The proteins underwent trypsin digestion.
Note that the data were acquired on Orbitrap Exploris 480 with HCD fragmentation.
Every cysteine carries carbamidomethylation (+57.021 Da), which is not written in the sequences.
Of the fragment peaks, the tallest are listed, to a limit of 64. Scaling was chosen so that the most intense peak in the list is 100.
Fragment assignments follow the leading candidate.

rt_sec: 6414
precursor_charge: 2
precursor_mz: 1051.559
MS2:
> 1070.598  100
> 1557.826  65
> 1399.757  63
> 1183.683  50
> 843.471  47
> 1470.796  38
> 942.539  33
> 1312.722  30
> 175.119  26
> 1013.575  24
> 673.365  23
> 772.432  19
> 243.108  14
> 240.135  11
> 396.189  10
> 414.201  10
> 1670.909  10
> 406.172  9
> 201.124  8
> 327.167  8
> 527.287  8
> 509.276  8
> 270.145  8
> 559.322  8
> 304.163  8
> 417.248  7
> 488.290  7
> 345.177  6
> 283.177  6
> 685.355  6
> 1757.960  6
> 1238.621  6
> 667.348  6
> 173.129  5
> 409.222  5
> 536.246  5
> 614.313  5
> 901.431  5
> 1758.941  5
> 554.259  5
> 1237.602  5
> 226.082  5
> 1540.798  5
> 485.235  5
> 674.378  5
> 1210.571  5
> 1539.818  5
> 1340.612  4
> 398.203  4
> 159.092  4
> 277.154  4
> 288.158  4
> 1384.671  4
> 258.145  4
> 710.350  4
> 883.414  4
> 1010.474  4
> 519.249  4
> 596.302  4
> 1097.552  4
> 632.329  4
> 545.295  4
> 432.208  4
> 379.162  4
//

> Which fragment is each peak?
* 175.12 = y1
* 304.16 = y2
* 417.25 = y3
* 559.32 = y5
* 673.37 = y6
* 772.43 = y7
* 843.47 = y8
* 942.54 = y9
* 1013.58 = y10
* 1070.60 = y11
* 1183.68 = y12
* 1312.72 = y13
* 1399.76 = y14
* 1470.80 = y15
* 1557.83 = y16
* 1670.91 = y17
* 258.15 = b3
* 345.18 = b4
* 432.21 = b5
* 545.30 = b6
* 632.33 = b7
* 1539.82 = y16-H2O
* 1540.80 = y16-NH3
* 240.14 = b3-H2O
* 327.17 = b4-H2O
* 414.20 = b5-H2O
* 527.29 = b6-H2O
* 614.31 = b7-H2O
* 685.36 = b8-H2O
* 901.43 = b10-H2O
* 173.13 = int SL-CO
* 201.12 = int SL
* 270.15 = int SLS-H2O
* 288.16 = int SLS

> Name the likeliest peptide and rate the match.
GSLSSLSASELGAVAVNAAIER
How sure: 0.99

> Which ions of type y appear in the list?
y1, y2, y3, y5, y6, y7, y8, y9, y10, y11, y12, y13, y14, y15, y16 and y17.

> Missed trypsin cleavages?
No missed cleavages.

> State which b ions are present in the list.
b3, b4, b5, b6 and b7.